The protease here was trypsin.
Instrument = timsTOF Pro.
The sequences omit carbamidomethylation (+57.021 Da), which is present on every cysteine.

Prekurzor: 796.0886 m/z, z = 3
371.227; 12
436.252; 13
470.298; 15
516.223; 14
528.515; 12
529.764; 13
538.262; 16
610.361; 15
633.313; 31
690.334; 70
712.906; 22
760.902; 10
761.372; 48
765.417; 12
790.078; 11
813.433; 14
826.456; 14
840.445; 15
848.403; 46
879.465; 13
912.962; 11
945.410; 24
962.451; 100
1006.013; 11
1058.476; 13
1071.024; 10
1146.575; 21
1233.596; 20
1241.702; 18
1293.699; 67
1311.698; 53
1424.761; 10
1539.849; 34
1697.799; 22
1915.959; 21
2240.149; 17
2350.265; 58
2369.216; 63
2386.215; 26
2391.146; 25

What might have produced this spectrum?
VKLEPTN[+0.9840]GISISAINSAGSGENVK (probable)

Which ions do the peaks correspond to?
371.227  int KLE
470.298  b4
529.764  y11-NH3 2+
538.262  y11 2+
633.313  y6
690.334  y7
712.906  b14 2+
760.902  b15-H2O 2+
761.372  y8
765.417  b7-H2O
790.078  precursor-H2O 3+
813.433  b16 2+
840.445  b8
848.403  y9
945.410  y10-NH3
962.451  y10
1071.024  b22 2+
1146.575  y12
1233.596  y13
1293.699  b13-H2O
1311.698  b13
1424.761  b14
2240.149  b23
2386.215  precursor